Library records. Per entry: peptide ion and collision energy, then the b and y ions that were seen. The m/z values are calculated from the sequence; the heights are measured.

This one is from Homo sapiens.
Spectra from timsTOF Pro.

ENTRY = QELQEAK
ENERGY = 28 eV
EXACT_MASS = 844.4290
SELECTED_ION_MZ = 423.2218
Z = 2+
          mz       I(rel)        label
--------------------------------------
     218.150          100           y2
     258.108           75           b2
     347.193           63           y3
     371.193           78           b3
     475.251           94           y4
     588.335           73           y5
     717.378           64           y6
$$$$

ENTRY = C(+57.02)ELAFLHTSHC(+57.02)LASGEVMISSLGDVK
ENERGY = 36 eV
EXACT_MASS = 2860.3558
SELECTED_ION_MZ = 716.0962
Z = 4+
          mz       I(rel)        label
--------------------------------------
     246.181           53           y2
     290.081           25           b2
     361.208           18           y3
     403.165           30           b3
     418.230           51           y4
     474.202           23           b4
     475.255           34         y9^2
     531.314           37           y5
     598.779           23        b10^2
     618.346           80           y6
     621.270           20           b5
     678.795           50        b11^2
     705.378          100           y7
     734.354           19           b6
     735.337           33        b12^2
     770.855           59        b13^2
     814.371           23        b14^2
     818.462           85           y8
     842.882           17        b15^2
     871.413           17           b7
     907.403           54        b16^2
     949.502           16           y9
     956.938           25        b17^2
     972.461            3           b8
    1022.458           53        b18^2
    1048.571           15          y10
    1059.493           40           b9
    1234.635           17          y12
$$$$

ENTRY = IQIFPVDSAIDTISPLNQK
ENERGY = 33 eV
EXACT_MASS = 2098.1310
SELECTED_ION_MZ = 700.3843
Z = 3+
          mz       I(rel)        label
--------------------------------------
     389.214           80           y3
     502.298           64           y4
     502.302           54           b4
     599.351           64           y5
     599.355           52           b5
     686.383          100           y6
     698.424           45           b6
     799.425           62        y15^2
     799.467           38           y7
     813.451           52           b7
     900.483           49           b8
     900.515           41           y8
     971.520           70           b9
    1015.542           57           y9
    1128.626            8          y10
$$$$

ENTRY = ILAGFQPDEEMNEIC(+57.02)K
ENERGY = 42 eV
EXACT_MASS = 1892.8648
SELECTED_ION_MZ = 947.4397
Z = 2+
          mz       I(rel)        label
--------------------------------------
     502.302           85           b5
     630.361          100           b6
     663.313           59           y5
     794.354           53           y6
     971.483           70           b9
    1264.518           64          y10
    1392.577           64          y11
$$$$

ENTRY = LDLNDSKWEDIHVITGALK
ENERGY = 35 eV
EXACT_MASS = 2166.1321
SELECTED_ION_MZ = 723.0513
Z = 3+
          mz       I(rel)        label
--------------------------------------
     419.761           90         y8^2
     476.303           50         y9^2
     489.303           39           y5
     602.387           87           y6
     665.320           26        b11^2
     701.456           11           y7
     733.849           45        b12^2
     755.425           22        y13^2
     798.941          100        y14^2
     838.515           46           y8
     839.925           52        b14^2
     856.454           40        y15^2
     913.476           57        y16^2
     970.018           35        y17^2
    1066.625           23          y10
    1329.632           54          b11
$$$$

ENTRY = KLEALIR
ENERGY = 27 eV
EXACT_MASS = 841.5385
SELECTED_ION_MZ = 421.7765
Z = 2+
          mz       I(rel)        label
--------------------------------------
     288.203           38           y2
     401.287           19           y3
     472.324           13           y4
     555.350           18           b5
     601.367           62           y5
     668.434           19           b6
     714.451          100           y6
$$$$

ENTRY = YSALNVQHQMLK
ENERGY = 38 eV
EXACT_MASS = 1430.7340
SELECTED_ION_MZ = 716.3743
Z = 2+
          mz       I(rel)        label
--------------------------------------
     251.103           34           b2
     260.197           39           y2
     322.140           77           b3
     391.237           29           y3
     435.224           40           b4
     519.296           35           y4
     549.267           23           b5
     648.335           31           b6
     656.355           51           y5
     776.394           34           b7
     784.413           38           y6
     883.482           73           y7
     913.453           38           b8
     997.525          100           y8
    1041.511           19           b9
    1110.609           30           y9
    1172.552           31          b10
    1181.646           58          y10
    1268.678           22          y11
    1285.636           33          b11
$$$$

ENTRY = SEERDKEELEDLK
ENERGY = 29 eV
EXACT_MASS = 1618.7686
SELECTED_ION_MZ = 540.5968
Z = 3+
          mz       I(rel)        label
--------------------------------------
     260.197           50           y2
     437.699           56         b7^2
     502.220          100         b8^2
     504.266           44           y4
     558.762           52         b9^2
     617.253           42           b5
     617.350           38           y5
     623.283           48        b10^2
     637.833           50        y10^2
     680.797           56        b11^2
     702.354           69        y11^2
     737.339           70        b12^2
     745.348           37           b6
     746.393           61           y6
     874.390           28           b7
     875.436           37           y7
    1003.433           34           b8
    1116.517           40           b9
$$$$

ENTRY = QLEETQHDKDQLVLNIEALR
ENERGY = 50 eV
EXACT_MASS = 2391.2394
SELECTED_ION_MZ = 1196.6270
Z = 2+
          mz       I(rel)        label
--------------------------------------
     359.240          100           y3
     488.283           49           y4
     500.235           65           b4
     729.341           25           b6
     828.494           28           y7
     981.427           50           b8
    1411.827           26          y12
$$$$

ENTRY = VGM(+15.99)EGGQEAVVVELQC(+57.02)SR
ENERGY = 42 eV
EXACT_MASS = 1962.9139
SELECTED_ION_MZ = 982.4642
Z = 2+
          mz       I(rel)        label
--------------------------------------
     490.197          100           b5
     550.240           45           y4
     663.324           52           y5
     792.367           71           y6
     891.435           53           y7
     990.504           66           y8
    1073.493           61          b11
$$$$

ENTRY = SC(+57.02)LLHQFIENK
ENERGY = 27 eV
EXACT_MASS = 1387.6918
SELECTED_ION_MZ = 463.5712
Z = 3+
          mz       I(rel)        label
--------------------------------------
     248.070           52           b2
     361.154           43           b3
     390.198           41           y3
     458.238           70         y7^2
     500.258          100         b8^2
     514.780           73         y8^2
     650.351           54           y5
     651.337           59        y10^2
     778.409           60           y6
     915.468           30           y7
$$$$

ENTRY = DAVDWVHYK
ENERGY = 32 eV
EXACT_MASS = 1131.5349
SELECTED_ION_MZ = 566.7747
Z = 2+
          mz       I(rel)        label
--------------------------------------
     286.140           64           b3
     310.176           79           y2
     401.167           60           b4
     447.235           86           y3
     546.303           47           y4
     587.246           66           b5
     686.314           69           b6
     732.383           54           y5
     847.410          100           y6
     946.478           95           y7
$$$$

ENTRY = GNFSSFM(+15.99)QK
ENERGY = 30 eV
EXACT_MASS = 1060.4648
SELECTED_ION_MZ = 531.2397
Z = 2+
          mz       I(rel)        label
--------------------------------------
     319.140          100           b3
     422.207           53           y3
     569.275           89           y4
     656.307           89           y5
     743.339           62           y6
     890.408           48           y7
$$$$